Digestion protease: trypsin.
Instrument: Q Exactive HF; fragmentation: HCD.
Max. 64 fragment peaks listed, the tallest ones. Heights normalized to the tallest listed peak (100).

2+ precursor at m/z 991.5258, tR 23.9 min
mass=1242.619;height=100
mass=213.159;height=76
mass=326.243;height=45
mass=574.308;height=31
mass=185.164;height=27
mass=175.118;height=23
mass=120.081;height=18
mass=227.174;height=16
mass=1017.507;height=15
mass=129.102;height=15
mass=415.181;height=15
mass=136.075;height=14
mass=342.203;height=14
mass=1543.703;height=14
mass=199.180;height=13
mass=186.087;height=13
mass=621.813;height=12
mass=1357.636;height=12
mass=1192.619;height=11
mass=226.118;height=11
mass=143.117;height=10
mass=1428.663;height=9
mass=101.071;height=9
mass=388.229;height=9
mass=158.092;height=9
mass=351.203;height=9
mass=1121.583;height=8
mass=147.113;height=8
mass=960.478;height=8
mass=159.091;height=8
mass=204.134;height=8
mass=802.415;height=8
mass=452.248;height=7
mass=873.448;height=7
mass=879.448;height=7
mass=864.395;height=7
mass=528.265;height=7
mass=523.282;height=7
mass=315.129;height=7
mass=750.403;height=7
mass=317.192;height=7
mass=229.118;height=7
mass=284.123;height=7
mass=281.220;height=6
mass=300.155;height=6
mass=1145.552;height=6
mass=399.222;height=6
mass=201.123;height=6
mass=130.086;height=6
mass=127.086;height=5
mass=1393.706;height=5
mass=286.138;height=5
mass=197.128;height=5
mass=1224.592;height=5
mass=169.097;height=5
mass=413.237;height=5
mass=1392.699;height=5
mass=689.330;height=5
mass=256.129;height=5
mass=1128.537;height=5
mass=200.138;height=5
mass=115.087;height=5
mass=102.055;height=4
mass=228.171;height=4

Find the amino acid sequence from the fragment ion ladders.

The precursor appears at m/z 991.5258 with charge 2+; its neutral mass is 1981.037 Da.

From a start of water plus a proton (19.018), the y ions read from the C-terminal end:
y1 175.118: +156.100 = R
y3 317.192: +142.074 = maybe A + A
y4 388.229: +71.037 = A
y5 574.308: +186.079 = W
y6 689.330: +115.022 = D
y7 802.415: +113.085 = L/I
y8 873.448: +71.033 = A
y9 960.478: +87.030 = S
y10 1017.507: +57.029 = G
y11 1145.552: +128.045 = Q
y12 1242.619: +97.067 = P
y13 1357.636: +115.017 = D
y14 1428.663: +71.027 = A
y15 1543.703: +115.040 = D
From the last y ion to the intact peptide (MH+): 438.34 = a gap that this step does not resolve

b ladder, starting at 1.007 for a proton, read from the N-terminus:
b2 213.159: +212.152 = possibly L/I + V
b3 326.243: +113.084 = L/I

From b 326.243, y 1543.703 and the neutral mass: 113.11 = L/I

So far the sequence reads (212.152 Da)LLDADPQGSALDWA(142.074 Da)R, with masses in place of the unread parts. L is written for L/I.

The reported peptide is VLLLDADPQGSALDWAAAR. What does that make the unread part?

212.152 Da is VL, whose residues add up to 212.152.
142.074 Da is AA, whose residues add up to 142.074.
Total: 1981.027 Da calculated, 1981.037 Da from the precursor.

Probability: 0.90
Peak identities: 101.071 (Imm-Q), 158.092 (y1-NH3), 159.091 (Imm-W), 175.118 (y1), 185.164 (a2), 186.087 (internal QG), 199.180 (internal LL-CO), 201.123 (internal LD-CO), 213.159 (b2), 226.118 (internal PQ), 227.174 (internal LL), 229.118 (internal LD), 284.123 (internal ADP), 300.155 (internal LDA), 317.192 (y3), 326.243 (b3), 342.203 (internal LLD), 388.229 (y4), 413.237 (internal LLDA), 415.181 (internal LDAD), 574.308 (y5), 621.813 (y12(2+)), 689.330 (y6), 802.415 (y7), 873.448 (y8), 960.478 (y9), 1017.507 (y10), 1128.537 (y11-NH3), 1145.552 (y11), 1224.592 (y12-H2O), 1242.619 (y12), 1357.636 (y13), 1428.663 (y14), 1543.703 (y15)